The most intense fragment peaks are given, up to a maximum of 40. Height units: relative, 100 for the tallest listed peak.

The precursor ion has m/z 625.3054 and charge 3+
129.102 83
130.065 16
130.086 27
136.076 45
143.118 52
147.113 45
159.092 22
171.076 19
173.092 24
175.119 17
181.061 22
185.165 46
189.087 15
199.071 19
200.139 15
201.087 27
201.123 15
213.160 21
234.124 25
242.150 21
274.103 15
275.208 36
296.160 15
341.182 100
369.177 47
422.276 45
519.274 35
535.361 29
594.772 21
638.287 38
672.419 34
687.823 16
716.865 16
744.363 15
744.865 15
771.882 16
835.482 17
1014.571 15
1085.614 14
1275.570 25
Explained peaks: y1-H2O = 129.102 | y1-NH3 = 130.086 | Y immonium = 136.076 | y1 = 147.113 | int. LV-CO = 185.165 | a2 = 189.087 | b2-H2O = 199.071 | int. LV = 213.160 | b3 = 274.103 | y2 = 275.208 | b4-H2O = 369.177 | y3 = 422.276 | y8++ = 519.274 | y4 = 535.361 | y9++ = 594.772 | y10++ = 638.287 | y5 = 672.419 | y11++ = 687.823 | y12++ = 744.363 | y12++ isotope = 744.865 | y6 = 835.482 | y10 = 1275.570
Interpretation: ESGILVSC(triox)SDYHIFKK
Estimated probability: 0.90
PTMs: trioxidation on C8
Chemical formula: C82H128N20O28S
Calculated monoisotopic mass: 1872.8928 Da
Bonds covered: 12 of 15
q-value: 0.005
Organism: Acetivibrio thermocellus
Observed mass: 1872.894 Da
Stretches of unproven order: E1-G3, S9-D10

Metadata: Experimental condition: organism: SEM1b microbial consortium (Ruminiclostridium thermocellum, Coprothermobacter proteolyticus, Methanothermobacter thermautotrophicus and others); material: cells from culture; medium: spruce cellulose medium; time: 23 h. Digestion enzyme: trypsin. Instrument and fragmentation method: Q Exactive, HCD.